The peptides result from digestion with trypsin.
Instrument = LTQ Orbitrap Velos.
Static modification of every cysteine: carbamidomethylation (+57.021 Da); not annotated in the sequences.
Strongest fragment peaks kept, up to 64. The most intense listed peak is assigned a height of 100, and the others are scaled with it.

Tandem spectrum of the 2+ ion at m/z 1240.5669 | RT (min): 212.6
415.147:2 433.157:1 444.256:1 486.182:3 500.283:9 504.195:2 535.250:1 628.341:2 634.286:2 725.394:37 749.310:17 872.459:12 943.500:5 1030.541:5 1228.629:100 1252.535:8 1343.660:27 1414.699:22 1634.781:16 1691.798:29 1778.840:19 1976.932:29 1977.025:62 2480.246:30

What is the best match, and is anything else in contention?
SEDTAPTSGGYADPTSAFPGAPIDR
Estimated confidence: 0.99
Next best: none

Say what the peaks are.
500.283 y4 | 628.341 y6 | 725.394 y7 | 872.459 y8 | 943.500 y9 | 1030.541 y10 | 1228.629 y12 | 1343.660 y13 | 1414.699 y14 | 1634.781 y16 | 1691.798 y17 | 1778.840 y18 | 1976.932 y20 | 433.157 b4 | 504.195 b5 | 415.147 b4-18 | 486.182 b5-18

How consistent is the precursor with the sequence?
Taking 1240.5642 as the calculated m/z, the error equals +2.1 ppm.

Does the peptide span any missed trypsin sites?
No.

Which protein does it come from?
Dehydrin (LOC112282923, A9U2L3), residues 172 to 196.

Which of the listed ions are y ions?
y4, y6, y7, y8, y9, y10, y12, y13, y14, y16, y17, y18 and y20.